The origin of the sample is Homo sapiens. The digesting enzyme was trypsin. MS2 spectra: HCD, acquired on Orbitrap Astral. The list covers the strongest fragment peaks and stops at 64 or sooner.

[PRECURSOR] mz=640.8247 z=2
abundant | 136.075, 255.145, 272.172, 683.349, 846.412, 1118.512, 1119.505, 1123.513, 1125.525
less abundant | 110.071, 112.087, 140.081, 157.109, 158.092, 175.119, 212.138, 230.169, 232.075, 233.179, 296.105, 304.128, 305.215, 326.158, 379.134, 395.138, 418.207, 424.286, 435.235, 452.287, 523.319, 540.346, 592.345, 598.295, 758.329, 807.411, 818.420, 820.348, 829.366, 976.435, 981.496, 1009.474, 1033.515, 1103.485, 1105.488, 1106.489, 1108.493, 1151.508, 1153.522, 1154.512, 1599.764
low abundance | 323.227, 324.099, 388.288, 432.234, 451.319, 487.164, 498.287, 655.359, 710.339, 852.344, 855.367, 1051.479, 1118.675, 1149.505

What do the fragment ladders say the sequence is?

Precursor m/z 640.8247 at 2+ works out to 1279.635 Da neutral mass.

Beginning at water plus a proton (19.018), read the y ions from the C-terminus:
y1 175.119: +156.101 = R
y2 272.172: +97.053 = P
y3 435.235: +163.063 = Y
y4 598.295: +163.060 = Y
y5 758.329: +160.034 = C(+57.02)
y6 829.366: +71.037 = A
What remains between the final y ion and the whole peptide (MH+)? 451.28 = F with the terminal +304.21

Reading the b ions from the N-terminus, with a proton (1.007) as the start:
b1 452.287: +451.280 = F with the terminal +304.21
b2 523.319: +71.032 = A
b3 683.349: +160.030 = C(+57.02)
b4 846.412: +163.063 = Y
b5 1009.474: +163.062 = Y
From: last b ion; to: whole peptide (MH+ - H2O); difference: 253.16 = possibly P + R

Record: peptide [TMTpro]-FAC[Carbamidomethyl]YYPR, matched; mass 1279.634 Da, calculated.

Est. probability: 99%
Annotation:
- Imm-R-NH3, 112.09
- Imm-Y, 136.08
- y1-H2O, 157.11
- y1-NH3, 158.09
- y1, 175.12
- y2-NH3, 255.15
- y2, 272.17
- intact tag, 305.22
- internal-AC[Carbamidomethyl]Y, 395.14
- y3-NH3, 418.21
- a1, 424.29
- y3, 435.24
- b1, 452.29
- internal-C[Carbamidomethyl]YY, 487.16
- b2, 523.32
- y4, 598.30
- a3, 655.36
- b3, 683.35
- y5, 758.33
- a4, 818.42
- y6, 829.37
- b4, 846.41
- b5, 1009.47